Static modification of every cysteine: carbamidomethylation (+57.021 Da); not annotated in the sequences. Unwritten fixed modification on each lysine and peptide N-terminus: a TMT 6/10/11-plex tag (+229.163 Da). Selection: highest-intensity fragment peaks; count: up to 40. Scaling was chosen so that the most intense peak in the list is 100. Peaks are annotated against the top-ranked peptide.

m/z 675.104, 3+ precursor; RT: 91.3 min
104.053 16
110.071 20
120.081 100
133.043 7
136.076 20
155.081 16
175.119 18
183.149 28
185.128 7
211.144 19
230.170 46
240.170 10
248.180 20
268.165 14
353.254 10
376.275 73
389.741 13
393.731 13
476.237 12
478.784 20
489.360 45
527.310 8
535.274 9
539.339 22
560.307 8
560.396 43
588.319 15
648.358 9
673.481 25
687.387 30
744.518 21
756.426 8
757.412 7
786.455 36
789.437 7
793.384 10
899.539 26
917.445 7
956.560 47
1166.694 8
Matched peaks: 376.275 = y1+, 489.360 = y2+, 560.396 = y3+, 673.481 = y4+, 744.518 = y5+, 588.319 = b3+, 687.387 = b4+, 786.455 = b5+, 899.539 = b6+, 956.560 = b7+, 1166.694 = b9+, 155.081 = GP internal, 183.149 = PL-CO internal, 185.128 = IA internal, 211.144 = PL internal, 268.165 = LGP internal, 230.170 = cleaved tag
Top candidate: ETQVVLGPLIAIALK
Certainty: almost certain
Matched intensity: 57%; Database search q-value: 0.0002; Protein match: Phosphoglucomutase 5 (PGM5, I3KD25); Residues: 533-547; Observed mass: 2022.290 Da; Residues the ladder does not order: E1-Q3, P8-L9

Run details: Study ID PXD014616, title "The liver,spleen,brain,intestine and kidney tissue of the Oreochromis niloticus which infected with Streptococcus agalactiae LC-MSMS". The sample is from Oreochromis niloticus niloticus. Peptides were produced with trypsin as the protease. Precursors were fragmented using HCD; instrument: Q Exactive.